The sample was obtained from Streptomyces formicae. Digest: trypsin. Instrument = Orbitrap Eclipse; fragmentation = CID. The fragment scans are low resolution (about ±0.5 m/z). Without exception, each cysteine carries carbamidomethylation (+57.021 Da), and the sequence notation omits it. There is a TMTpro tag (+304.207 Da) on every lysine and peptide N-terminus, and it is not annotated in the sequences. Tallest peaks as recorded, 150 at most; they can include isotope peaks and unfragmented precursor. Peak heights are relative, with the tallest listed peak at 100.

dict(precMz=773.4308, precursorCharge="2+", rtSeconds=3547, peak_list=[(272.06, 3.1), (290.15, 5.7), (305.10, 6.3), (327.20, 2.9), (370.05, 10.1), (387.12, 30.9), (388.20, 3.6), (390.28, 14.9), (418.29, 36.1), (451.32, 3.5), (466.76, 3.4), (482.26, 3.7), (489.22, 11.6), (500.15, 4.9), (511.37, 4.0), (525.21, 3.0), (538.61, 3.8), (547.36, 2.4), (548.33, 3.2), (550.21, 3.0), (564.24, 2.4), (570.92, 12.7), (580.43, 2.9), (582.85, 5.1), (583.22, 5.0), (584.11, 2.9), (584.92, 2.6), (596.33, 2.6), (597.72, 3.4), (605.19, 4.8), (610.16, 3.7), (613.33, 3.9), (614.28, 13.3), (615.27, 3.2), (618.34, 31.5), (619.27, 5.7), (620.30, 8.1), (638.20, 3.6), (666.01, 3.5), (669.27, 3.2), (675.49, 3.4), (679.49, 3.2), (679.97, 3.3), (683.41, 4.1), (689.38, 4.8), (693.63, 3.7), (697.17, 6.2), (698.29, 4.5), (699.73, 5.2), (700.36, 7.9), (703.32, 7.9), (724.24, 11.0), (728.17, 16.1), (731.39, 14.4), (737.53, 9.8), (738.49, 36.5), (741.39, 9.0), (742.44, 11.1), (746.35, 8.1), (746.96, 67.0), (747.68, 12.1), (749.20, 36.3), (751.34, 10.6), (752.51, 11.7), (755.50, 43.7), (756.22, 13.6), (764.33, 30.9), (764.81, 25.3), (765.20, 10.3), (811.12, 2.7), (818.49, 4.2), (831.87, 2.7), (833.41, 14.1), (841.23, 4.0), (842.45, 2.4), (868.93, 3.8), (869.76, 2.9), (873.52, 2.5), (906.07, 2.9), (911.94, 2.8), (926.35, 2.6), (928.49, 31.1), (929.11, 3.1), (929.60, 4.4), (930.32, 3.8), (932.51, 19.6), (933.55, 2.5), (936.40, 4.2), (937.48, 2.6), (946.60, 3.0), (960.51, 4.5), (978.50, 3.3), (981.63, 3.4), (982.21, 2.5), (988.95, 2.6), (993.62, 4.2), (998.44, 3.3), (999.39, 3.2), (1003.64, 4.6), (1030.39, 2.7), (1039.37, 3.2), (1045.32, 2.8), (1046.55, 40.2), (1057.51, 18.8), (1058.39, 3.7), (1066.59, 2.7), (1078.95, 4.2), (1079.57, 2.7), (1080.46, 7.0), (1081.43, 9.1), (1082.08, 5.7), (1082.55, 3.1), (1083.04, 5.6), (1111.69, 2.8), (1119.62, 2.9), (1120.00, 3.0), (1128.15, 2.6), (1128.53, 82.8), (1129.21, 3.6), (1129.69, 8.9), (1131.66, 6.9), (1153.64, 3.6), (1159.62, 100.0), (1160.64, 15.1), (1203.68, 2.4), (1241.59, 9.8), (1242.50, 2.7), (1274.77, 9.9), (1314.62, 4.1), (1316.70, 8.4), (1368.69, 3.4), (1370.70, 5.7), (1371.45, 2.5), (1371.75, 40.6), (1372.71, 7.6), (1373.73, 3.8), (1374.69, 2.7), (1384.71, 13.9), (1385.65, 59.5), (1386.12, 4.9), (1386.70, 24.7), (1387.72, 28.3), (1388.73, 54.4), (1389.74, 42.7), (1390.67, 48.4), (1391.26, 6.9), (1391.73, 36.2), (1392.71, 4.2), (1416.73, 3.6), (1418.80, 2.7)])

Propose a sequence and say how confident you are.
IAESQVNIPDR
Confidence: 99%

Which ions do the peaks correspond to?
290.15 (y2) | 370.05 (y3-NH3) | 387.12 (y3) | 388.20 (y3 iso1) | 390.28 (a1) | 418.29 (b1) | 482.26 (y4-H2O) | 489.22 (b2) | 596.33 (y5-H2O) | 614.28 (y5) | 615.27 (y5 iso1) | 618.34 (b3) | 619.27 (b3 iso1) | 764.33 (precursor-H2O++) | 833.41 (b5) | 928.49 (y8) | 932.51 (b6) | 933.55 (b6 iso1) | 1046.55 (b7) | 1057.51 (y9) | 1058.39 (y9 iso1) | 1128.53 (y10) | 1159.62 (b8) | 1160.64 (b8 iso1) | 1371.75 (b10) | 1372.71 (b10 iso1)

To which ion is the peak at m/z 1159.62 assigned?
At m/z 1159.62: b8, corresponding to the first 8 residues (IAESQVNI), charge 1+.

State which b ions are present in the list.
b1, b2, b3, b5, b6, b7, b8 and b10.

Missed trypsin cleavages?
Count: 0.

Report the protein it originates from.
Multifunctional 2-oxoglutarate metabolism enzyme (KY5_5413c, A0A291QFE9), residues 880 to 890.